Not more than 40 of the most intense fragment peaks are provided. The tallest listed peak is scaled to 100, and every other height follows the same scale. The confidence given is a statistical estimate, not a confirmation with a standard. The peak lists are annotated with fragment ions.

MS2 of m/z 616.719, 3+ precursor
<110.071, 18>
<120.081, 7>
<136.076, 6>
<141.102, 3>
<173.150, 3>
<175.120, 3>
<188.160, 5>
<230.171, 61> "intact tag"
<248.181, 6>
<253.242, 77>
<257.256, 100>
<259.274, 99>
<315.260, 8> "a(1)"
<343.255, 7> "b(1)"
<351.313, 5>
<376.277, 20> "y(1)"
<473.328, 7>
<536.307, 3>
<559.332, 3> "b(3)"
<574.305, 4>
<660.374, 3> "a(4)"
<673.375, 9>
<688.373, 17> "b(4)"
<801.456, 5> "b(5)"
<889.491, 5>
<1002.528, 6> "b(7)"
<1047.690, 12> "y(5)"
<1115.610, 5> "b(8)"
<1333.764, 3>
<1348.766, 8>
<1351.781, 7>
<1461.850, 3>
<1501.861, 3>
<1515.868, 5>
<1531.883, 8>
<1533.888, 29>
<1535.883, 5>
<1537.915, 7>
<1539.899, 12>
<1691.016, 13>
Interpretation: [TMT6plex]-LSEEISNLK[TMT6plex]K[TMT6plex]
Estimated probability: 90%
Theoretical neutral mass: 1847.1336 Da; Matched intensity: 24%; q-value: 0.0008; From protein: Leucine-rich repeat flightless-interacting protein 2 (MGAL_10B093746, A0A8B6DWI0); Location: 249-258

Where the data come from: The sample comes from Mytilus galloprovincialis. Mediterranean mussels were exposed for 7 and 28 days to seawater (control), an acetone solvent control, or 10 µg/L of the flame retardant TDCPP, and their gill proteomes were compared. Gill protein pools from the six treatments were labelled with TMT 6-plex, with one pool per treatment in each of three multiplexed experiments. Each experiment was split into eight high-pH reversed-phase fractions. Conditions of this sample: run type: fraction series; material: gills; mixed conditions: control, solvent control (acetone) and TDCPP 10 µg/L at 7 and 28 days; extract: high pH reversed-phase peptide fraction; fraction: fraction 6. The proteins underwent trypsin digestion. Data acquired on LTQ Orbitrap Elite.